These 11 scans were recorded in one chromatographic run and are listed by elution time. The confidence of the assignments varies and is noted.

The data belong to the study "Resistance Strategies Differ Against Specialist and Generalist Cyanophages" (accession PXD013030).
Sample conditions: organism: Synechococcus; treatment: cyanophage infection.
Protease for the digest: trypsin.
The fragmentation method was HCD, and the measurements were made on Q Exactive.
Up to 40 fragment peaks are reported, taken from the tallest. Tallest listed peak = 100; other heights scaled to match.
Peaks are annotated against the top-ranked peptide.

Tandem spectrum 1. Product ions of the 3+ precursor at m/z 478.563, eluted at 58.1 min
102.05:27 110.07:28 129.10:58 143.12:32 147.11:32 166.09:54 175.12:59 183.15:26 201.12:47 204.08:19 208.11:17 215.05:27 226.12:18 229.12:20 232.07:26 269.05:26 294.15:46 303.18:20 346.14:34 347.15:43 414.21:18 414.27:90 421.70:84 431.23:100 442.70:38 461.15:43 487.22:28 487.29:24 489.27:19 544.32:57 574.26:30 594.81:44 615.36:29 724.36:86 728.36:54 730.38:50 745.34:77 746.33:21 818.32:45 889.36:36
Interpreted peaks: [(102.05, "imm. E"), (175.12, "y1"), (303.18, "y2"), (414.21, "y3-NH3"), (421.70, "y7-NH3++"), (431.23, "y3"), (487.22, "b5"), (544.32, "y4"), (574.26, "b6"), (615.36, "y5"), (730.38, "y6"), (818.32, "b8"), (889.36, "b9")]
Match: GRGTDSEDAIQQR picked at isotope +1 (prob. 99%)
Chemical formula: C55H93N21O24
Bond coverage: 8 of 12
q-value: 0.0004
Precursor neutral mass: 1432.667 Da (M+1 peak)

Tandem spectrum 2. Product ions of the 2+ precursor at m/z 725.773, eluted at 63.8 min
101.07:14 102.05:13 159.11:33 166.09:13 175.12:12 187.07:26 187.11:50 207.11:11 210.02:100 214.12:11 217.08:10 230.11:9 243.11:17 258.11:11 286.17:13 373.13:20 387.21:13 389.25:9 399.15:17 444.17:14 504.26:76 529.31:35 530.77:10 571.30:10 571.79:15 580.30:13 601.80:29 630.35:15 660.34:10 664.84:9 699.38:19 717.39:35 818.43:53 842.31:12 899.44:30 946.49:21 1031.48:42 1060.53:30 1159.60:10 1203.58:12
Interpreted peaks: [(101.07, "a1"), (102.05, "imm. E"), (187.07, "y2-H2O"), (230.11, "a2"), (258.11, "b2"), (373.13, "b3"), (444.17, "b4"), (842.31, "b8")]
Match: [Carbamidomethyl]-AEDAPDGETESSEG (prob. 30%); or AE[Carbamidomethyl]DAPDGETESSEG (prob. 5%); or other (prob. 65%)
The doubt is over which residue is modified.
Precursor neutral mass: 1449.531 Da

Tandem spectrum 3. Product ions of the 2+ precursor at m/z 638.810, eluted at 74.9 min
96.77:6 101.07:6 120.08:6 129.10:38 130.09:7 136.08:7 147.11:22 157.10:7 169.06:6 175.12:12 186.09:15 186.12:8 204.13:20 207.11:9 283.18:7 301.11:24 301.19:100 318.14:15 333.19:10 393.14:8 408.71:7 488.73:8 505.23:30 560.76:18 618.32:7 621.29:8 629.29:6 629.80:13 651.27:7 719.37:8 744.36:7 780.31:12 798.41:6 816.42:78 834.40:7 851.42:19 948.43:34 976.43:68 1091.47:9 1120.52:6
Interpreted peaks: [(101.07, "imm. Q"), (129.10, "a2"), (130.09, "y1-NH3"), (147.11, "y1"), (157.10, "b2"), (186.09, "internal-GQ"), (186.12, "y2-H2O"), (204.13, "y2"), (283.18, "y3-H2O"), (301.19, "y3"), (560.76, "y11++"), (629.80, "parent-H2O++"), (651.27, "b7"), (780.31, "b8"), (834.40, "y8"), (948.43, "a10"), (976.43, "b10"), (1120.52, "y11")]
Match: GVTGQADEPVPGK and a sodium ion in place of a proton (+21.982 Da), position not fixed by the fragments (prob. 90%)
Precursor neutral mass: 1275.605 Da

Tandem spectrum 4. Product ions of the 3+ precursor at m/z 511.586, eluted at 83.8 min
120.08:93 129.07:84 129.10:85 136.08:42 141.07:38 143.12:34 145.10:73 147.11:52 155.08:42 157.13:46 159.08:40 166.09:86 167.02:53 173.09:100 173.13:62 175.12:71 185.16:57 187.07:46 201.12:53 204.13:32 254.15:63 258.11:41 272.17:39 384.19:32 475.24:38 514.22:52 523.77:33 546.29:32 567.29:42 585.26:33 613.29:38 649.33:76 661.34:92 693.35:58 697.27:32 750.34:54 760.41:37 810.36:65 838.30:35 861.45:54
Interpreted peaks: [(129.07, "b2"), (136.08, "imm. Y"), (175.12, "y1"), (258.11, "b3"), (475.24, "y3"), (523.77, "y9++"), (567.29, "y10++"), (661.34, "y5"), (760.41, "y6"), (861.45, "y7")]
Match: GAEAASGQTVSVHYR (prob. 99%)
Chemical formula: C64H101N21O23
Bond coverage: 9 of 14
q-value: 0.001
Precursor neutral mass: 1531.736 Da
Cleavage: one end was not made by the enzyme

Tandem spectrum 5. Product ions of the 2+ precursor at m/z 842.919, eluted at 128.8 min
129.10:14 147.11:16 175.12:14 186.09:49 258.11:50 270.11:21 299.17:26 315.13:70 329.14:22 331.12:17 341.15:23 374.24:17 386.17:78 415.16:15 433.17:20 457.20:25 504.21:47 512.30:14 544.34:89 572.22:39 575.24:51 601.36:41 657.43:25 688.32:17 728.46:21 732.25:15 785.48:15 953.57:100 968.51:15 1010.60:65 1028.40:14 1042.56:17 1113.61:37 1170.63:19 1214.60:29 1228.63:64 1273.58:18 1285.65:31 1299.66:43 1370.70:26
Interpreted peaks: [(129.10, "y1-H2O"), (147.11, "y1"), (186.09, "b2"), (258.11, "internal-GEA"), (299.17, "internal-GLQ"), (315.13, "b3"), (329.14, "internal-GEAA"), (374.24, "y3"), (386.17, "b4"), (457.20, "b5"), (544.34, "y5"), (572.22, "b6"), (657.43, "y6"), (728.46, "y7"), (732.25, "b7"), (953.57, "y9"), (1028.40, "b10"), (1113.61, "y10"), (1228.63, "y11"), (1299.66, "y12"), (1370.70, "y13")]
Match: [Carbamidomethyl]-AGEAADC[Carbamidomethyl]PQAIGLQVK (prob. 70%); or other (prob. 30%)
Precursor neutral mass: 1683.823 Da

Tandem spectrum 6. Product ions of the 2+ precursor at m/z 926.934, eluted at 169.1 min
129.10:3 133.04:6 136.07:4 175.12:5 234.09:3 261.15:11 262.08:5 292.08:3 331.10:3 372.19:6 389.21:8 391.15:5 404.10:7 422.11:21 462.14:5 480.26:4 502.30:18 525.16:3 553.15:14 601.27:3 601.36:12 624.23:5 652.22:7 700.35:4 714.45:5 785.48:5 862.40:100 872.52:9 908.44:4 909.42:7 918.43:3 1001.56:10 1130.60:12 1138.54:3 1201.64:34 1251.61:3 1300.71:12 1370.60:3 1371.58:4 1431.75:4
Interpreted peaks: no assignments
Match: unknown
Precursor neutral mass: 1851.853 Da

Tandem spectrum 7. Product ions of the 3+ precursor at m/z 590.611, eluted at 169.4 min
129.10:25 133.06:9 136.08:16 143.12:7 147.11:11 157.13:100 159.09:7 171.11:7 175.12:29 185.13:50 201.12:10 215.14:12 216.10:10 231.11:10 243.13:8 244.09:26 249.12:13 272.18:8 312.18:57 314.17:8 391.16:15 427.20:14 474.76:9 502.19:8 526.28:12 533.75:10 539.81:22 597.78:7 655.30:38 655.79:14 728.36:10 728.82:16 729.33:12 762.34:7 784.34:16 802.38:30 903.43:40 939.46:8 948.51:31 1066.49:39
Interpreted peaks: [(136.08, "imm. Y"), (157.13, "a2"), (175.12, "y1"), (185.13, "b2"), (215.14, "internal-LE-CO"), (216.10, "internal-N[Deamidated]Q-CO"), (231.11, "internal-TF-H2O"), (243.13, "internal-LE"), (244.09, "internal-N[Deamidated]Q"), (249.12, "internal-TF"), (312.18, "y2"), (314.17, "b3"), (391.16, "internal-FN[Deamidated]Q"), (427.20, "y3"), (526.28, "y4"), (533.75, "y8++"), (597.78, "y9++"), (655.30, "y10++"), (728.82, "y11++"), (784.34, "y12-H2O++"), (802.38, "y6"), (903.43, "y7"), (1066.49, "y8")]
Match: ALEFN[Deamidated]QYTFEVDHR (prob. 95%)
Chemical formula: C80H112N20O26
Bond coverage: 11 of 13
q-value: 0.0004
Precursor neutral mass: 1768.811 Da

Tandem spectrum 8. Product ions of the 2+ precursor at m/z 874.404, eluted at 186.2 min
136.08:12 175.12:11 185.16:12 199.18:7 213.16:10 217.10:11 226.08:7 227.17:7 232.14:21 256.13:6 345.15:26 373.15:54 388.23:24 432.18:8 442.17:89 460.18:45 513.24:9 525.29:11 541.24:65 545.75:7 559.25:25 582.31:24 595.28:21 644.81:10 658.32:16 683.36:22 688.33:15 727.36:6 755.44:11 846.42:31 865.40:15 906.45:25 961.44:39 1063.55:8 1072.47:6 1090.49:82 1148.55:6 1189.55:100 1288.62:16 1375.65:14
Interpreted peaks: [(136.08, "imm. Y"), (175.12, "y1"), (226.08, "b3"), (232.14, "y2"), (345.15, "a4"), (373.15, "b4"), (388.23, "y4"), (432.18, "a5"), (442.17, "b5-H2O"), (460.18, "b5"), (525.29, "y5"), (541.24, "b6-H2O"), (545.75, "y10++"), (559.25, "b6"), (582.31, "y6"), (595.28, "y11++"), (644.81, "y12++"), (658.32, "b7"), (683.36, "y7"), (688.33, "y13++"), (846.42, "y8"), (865.40, "parent-H2O++"), (961.44, "y9"), (1072.47, "y10-H2O"), (1090.49, "y10"), (1189.55, "y11"), (1288.62, "y12"), (1375.65, "y13")]
Match: AN[Ammonia-loss]GFSVVEDYTGHGVGR (prob. 70%); or other (prob. 30%)
Precursor neutral mass: 1746.793 Da

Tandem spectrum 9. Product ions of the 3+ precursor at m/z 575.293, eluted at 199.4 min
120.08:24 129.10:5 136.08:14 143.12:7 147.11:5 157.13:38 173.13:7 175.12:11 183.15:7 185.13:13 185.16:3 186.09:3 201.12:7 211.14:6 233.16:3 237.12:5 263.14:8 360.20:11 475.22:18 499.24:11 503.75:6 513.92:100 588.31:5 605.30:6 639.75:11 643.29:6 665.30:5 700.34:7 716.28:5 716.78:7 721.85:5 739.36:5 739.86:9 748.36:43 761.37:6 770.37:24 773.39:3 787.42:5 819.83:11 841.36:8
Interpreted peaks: [(136.08, "imm. Y"), (157.13, "a2"), (175.12, "y1"), (185.13, "b2"), (513.92, "y13+++"), (605.30, "y5"), (665.30, "y11++"), (721.85, "y12++"), (761.37, "y13-H2O++"), (770.37, "y13++")]
Match: AIPLLEYAPITQNSR, carrying a calcium ion in place of two protons (+37.947 Da) at an undetermined site (prob. 40%); or other (prob. 60%)
Precursor neutral mass: 1722.857 Da

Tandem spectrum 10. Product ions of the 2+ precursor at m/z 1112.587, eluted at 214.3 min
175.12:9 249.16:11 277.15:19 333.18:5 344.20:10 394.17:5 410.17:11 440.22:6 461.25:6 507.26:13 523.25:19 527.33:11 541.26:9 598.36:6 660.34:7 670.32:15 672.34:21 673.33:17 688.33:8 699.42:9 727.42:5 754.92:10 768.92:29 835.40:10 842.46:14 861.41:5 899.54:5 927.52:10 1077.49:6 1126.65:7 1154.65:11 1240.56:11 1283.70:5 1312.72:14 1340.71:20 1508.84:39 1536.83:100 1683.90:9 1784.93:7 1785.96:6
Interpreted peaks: [(175.12, "y1"), (249.16, "a2"), (277.15, "b2"), (344.20, "internal-FPV"), (440.22, "b3"), (523.25, "b4-H2O"), (527.33, "y5"), (541.26, "b4"), (598.36, "y6"), (660.34, "a5"), (670.32, "b5-H2O"), (688.33, "b5"), (699.42, "y7"), (768.92, "y15++"), (842.46, "y16++"), (927.52, "y9"), (1154.65, "y11"), (1283.70, "y12"), (1340.71, "y13"), (1536.83, "y15"), (1683.90, "y16"), (1784.93, "y17")]
Match: LYYTFPVGENLT[Formyl]VTAGPVVR (prob. 50%); or LYYTFPVGENLTVT[Formyl]AGPVVR (prob. 35%); or other (prob. 15%)
The doubt is over which residue is modified.
Precursor neutral mass: 2223.159 Da

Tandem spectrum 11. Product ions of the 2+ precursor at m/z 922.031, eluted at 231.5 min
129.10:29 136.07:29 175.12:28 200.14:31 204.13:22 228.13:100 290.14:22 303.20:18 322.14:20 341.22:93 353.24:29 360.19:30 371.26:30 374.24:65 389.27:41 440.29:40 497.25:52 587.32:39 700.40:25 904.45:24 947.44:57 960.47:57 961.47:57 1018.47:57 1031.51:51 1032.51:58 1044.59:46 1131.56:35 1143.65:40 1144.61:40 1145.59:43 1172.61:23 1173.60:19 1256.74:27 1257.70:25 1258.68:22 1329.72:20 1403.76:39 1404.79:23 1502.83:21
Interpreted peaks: [(129.10, "a1"), (200.14, "a2"), (204.13, "y2"), (228.13, "b2"), (303.20, "y3"), (341.22, "b3"), (360.19, "internal-LVM[Oxidation]"), (374.24, "y4"), (440.29, "b4"), (587.32, "b5"), (700.40, "b6"), (1044.59, "y10"), (1143.65, "y11"), (1144.61, "a10"), (1172.61, "b10"), (1256.74, "y12"), (1403.76, "y13"), (1502.83, "y14")]
Match: [Carbamidomethyl]-VALVM[Oxidation]IVC[Carbamidomethyl]NVIAIAVGK (prob. 70%); or other (prob. 30%)
Precursor neutral mass: 1842.047 Da